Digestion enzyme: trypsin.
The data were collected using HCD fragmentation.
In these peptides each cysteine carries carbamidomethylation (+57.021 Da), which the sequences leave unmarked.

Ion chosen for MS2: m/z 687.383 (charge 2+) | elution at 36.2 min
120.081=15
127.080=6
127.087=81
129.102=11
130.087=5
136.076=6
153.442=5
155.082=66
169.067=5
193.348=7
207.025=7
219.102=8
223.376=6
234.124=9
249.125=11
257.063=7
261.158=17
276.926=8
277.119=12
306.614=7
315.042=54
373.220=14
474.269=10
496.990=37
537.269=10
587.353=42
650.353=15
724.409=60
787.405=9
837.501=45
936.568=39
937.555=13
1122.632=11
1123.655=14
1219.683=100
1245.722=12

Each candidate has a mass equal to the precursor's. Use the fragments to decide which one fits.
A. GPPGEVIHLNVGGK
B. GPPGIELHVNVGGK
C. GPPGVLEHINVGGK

A, sequence GPPGEVIHLNVGGK. Matched b and y ion counts: 12 for A, 5 for B and 9 for C.

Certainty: confident
Peaks accounted for: y3 = 261.158; y5 = 474.269; y6 = 587.353; y7 = 724.409; y8 = 837.501; y9 = 936.568; y11 = 1122.632; y12 = 1219.683; b2 = 155.082; b6 = 537.269; b7 = 650.353; b8 = 787.405; y1-18 = 129.102; y1-17 = 130.087; b3-18 = 234.124; a2 = 127.087